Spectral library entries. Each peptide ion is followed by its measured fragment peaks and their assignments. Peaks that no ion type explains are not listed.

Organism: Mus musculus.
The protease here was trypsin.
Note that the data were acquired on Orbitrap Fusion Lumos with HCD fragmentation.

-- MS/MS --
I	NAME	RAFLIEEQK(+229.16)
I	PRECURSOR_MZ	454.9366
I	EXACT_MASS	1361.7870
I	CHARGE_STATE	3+
         m/e      int (%)   Annotation
     120.081            2        imm F
     200.150            1           a2
     211.119            8        b2-17
     215.139            1 IE-28 internal
     228.145            5           b2
     230.170           23      tag ion
     231.097            2 EE-28 internal
     240.098            6 EQ-18 internal
     241.082            9 EE-18 internal
     243.134            2  IE internal
     244.157            6     y2-17^2+
     258.109            1  EQ internal
     259.093            3  EE internal
     261.160            1  FL internal
     347.219           14           a3
     357.204            2        b3-18
     358.187            8        b3-17
     359.249            2        y1-17
     375.214           36           b3
     376.276           77           y1
     460.303           86           a4
     471.271            7        b4-17
     486.324            4        y2-18
     487.308           44        y2-17
     488.298          100           b4
     504.334           38           y2
     573.387           56           a5
     584.355            3        b5-17
     601.382           36           b5
     615.366           11        y3-18
     616.351            1        y3-17
     633.376           24           y3
     702.429           29           a6
     713.397            3        b6-17
     730.424           25           b6
     744.408           12        y4-18
     745.396            2        y4-17
     762.418           11           y4
     831.471            9           a7
     859.465            3           b7
ID confidence: secure

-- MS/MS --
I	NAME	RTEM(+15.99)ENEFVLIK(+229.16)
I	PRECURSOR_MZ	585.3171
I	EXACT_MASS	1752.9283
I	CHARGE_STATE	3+
         m/e      int (%)   Annotation
     120.081           48        imm F
     219.149            3 FV-28 internal
     226.082            4 EN-18 internal
     230.170           17      tag ion
     244.093            3  EN internal
     247.144            2  FV internal
     258.156            2           b2
     359.204            2           a3
     359.249            2        y1-17
     376.276          100           y1
     387.199            8           b3
     389.163            3        b6^2+
     444.680            2     b7-18^2+
     445.172            2     b7-17^2+
     453.685           14        b7^2+
     489.360           85           y2
     534.234           10           b4
     599.279            3        b5-64
     602.444           72           y3
     635.282            4           a5
     663.277           13           b5
     701.512           23           y4
     713.322            7        b6-64
     749.325            2           a6
     777.320           17           b6
     842.364           32        b7-64
     848.581            4           y5
     878.367           16           a7
     889.337            4        b7-17
     906.362           77           b7
     989.432           18        b8-64
    1025.436           13           a8
    1036.405            3        b8-17
    1053.431           40           b8
    1088.501           10        b9-64
    1124.504           15           a9
    1152.498           14           b9
    1201.583            3       b10-64
    1237.588            3          a10
    1265.582            3          b10
ID confidence: secure

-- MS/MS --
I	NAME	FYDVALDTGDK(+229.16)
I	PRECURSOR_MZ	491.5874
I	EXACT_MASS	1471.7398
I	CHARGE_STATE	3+
         m/e      int (%)   Annotation
     120.081           86        imm F
     136.076           49        imm Y
     141.066            2 TG-18 internal
     143.118            2 VA-28 internal
     145.061            2 GD-28 internal
     157.134           10 AL-28 internal
     159.076            5  TG internal
     171.113            5  VA internal
     173.056            3  GD internal
     185.128            5  AL internal
     187.108           26 DV-28 internal
     189.087            8 DT-28 internal
     199.071            9 DT-18 internal
     201.123            2 LD-28 internal
     215.103           25  DV internal
     217.082            4  DT internal
     229.118            7  LD internal
     230.170           32      tag ion
     246.155            2        y2^2+
     251.103            4 YD-28 internal
     256.093            4 DTG-18 internal
     274.104            2 DTG internal
     279.098           18  YD internal
     283.144           42           a2
     286.140           26 DVA internal
     300.156            4 ALD internal
     311.139           13           b2
     359.249            2        y1-17
     373.698            7     y5-18^2+
     376.276          100           y1
     378.166           12 YDV internal
     399.224            3 DVAL internal
     426.166           47           b3
     449.203            5 YDVA internal
     473.293            3        y2-18
     497.240            6           a4
     525.234            4           b4
     530.314            3        y3-18
     548.325           86           y3
     568.277            4           a5
     596.272            5           b5
     631.361            3        y4-18
     649.372           20           y4
     746.388           23        y5-18
     764.399           11           y5
     859.472            6        y6-18
     877.481            1           y6
     878.486            1   y6 isotope
     930.508            3        y7-18
ID confidence: secure

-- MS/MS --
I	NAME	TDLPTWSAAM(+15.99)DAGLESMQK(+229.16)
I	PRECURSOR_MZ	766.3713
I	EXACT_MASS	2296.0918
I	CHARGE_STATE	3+
         m/e      int (%)   Annotation
     143.081            6  AA internal
     143.118           10 GL-28 internal
     159.092           15        imm W
     171.113           10  GL internal
     181.097            7 PT-18 internal
     189.087            9           a2
     191.085            7 AM(+15.99)-28 internal
     199.071            7        b2-18
     199.108            9  PT internal
     215.139            3 LE-28 internal
     217.082           31           b2
     219.080            5 AM(+15.99) internal
     230.114            4 SAA internal
     230.170           29      tag ion
     243.134            5  LE internal
     244.093            5 DAG internal
     244.157            4     y2-17^2+
     263.070            9 M(+15.99)D internal
     288.134            3  TW internal
     300.155            5 GLE internal
     312.155            3        b3-18
     330.166           10           b3
     334.107           14 AM(+15.99)D internal
     367.177            8 PTW-18 internal
     376.276           81           y1
     377.149            5 SAAM(+15.99) internal
     385.187            7 PTW internal
     399.224            3           a4
     405.144            6 AAM(+15.99)D internal
     409.209            3        b4-18
     427.219            3           b4
     472.220            6 PTWS internal
     486.324           10        y2-18
     487.308           33        y2-17
     504.335          100           y2
     510.255            4        b5-18
     543.256            4 PTWSA internal
     614.293            8 PTWSAA internal
     635.375           46           y3
     686.350            3           a6
     696.335            5        b6-18
     704.397            5        y4-18
     705.381            6        y4-17
     714.347            5           b6
     722.407           86           y4
     783.367            3        b7-18
     833.439           19        y5-18
     834.429            4        y5-17
     851.449           56           y5
     854.403            3        b8-18
     872.416            3           b8
     925.440            3        b9-18
     943.453            3           b9
     964.533            9           y6
    1003.544            5        y7-18
    1021.554           32           y7
    1092.591           11           y8
    1207.618           11           y9
    1290.654            4       y10-64
    1315.558            3       b13-18
    1333.572            3          b13
    1361.692            4       y11-64
ID confidence: secure

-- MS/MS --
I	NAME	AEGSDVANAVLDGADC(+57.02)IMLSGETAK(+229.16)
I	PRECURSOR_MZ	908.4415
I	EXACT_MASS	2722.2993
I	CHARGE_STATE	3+
         m/e      int (%)   Annotation
     133.043            9   imm C(cam)
     201.087            8           b2
     201.124            7  LS internal
     230.170           27      tag ion
     244.093            6 DGA internal
     274.103            8 EGS internal
     276.066            5 DC(+57.02) internal
     359.120            7 DGAD internal
     376.276           69           y1
     389.130            6 EGSD internal
     442.157            6        b5-18
     447.313           48           y2
     460.167            6           b5
     530.349            6        y3-18
     541.225           19        b6-18
     548.361           53           y3
     559.236           10           b6
     612.262            6        b7-18
     630.269            5           b7
     659.392            6        y4-18
     677.403           22           y4
     716.414            8        y5-18
     727.292            8        b8-17
     734.425           69           y5
     744.316            7           b8
     797.343            9        b9-18
     798.327            9        b9-17
     803.446           15        y6-18
     815.354           19           b9
     821.457          100           y6
     897.397           14       b10-17
     914.421           27          b10
     916.532            8        y7-18
     934.541           41           y7
    1027.505           11          b11
    1047.575            6        y8-18
    1065.581           38           y8
    1142.531            8          b12
    1199.557            6          b13
    1270.590            8          b14
    1385.619            9          b15
    1545.647            6          b16
ID confidence: secure

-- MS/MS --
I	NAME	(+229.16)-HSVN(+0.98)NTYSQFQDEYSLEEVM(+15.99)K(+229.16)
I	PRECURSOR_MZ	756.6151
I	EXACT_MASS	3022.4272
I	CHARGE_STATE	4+
         m/e      int (%)   Annotation
     120.081           36        imm F
     136.076           64        imm Y
     230.170           40      tag ion
     334.682           11        b4^2+
     367.229           15           b1
     373.136            8 QDE internal
     376.276          100           y1
     391.161           10 FQD internal
     391.703           20        b5^2+
     433.222           39     b6-18^2+
     442.228           19        b6^2+
     454.261           14           b2
     459.313           68        y2-64
     523.312           70           y2
     553.330           17           b3
     558.270           11     b8-18^2+
     558.382           27        y3-64
     622.299           14     b9-18^2+
     622.380           18           y3
     631.304            9        b9^2+
     668.357           30           b4
     687.425           24        y4-64
     751.422           19           y4
     782.400           28           b5
     816.467           24        y5-64
     826.383           16       b12^2+
     855.453            9           a6
     865.438           23        b6-18
     880.465           16           y5
     883.447           28           b6
     890.903            8       b13^2+
     891.404           11 b13^2+ isotope
     929.550            8        y6-64
    1016.582           12        y7-64
    1018.517            9           a7
    1046.510           29           b7
    1080.581            9           y7
    1115.531           16        b8-18
    1133.544           15           b8
    1243.592            9        b9-18
    1261.603           19           b9
    1408.667            9          b10
ID confidence: secure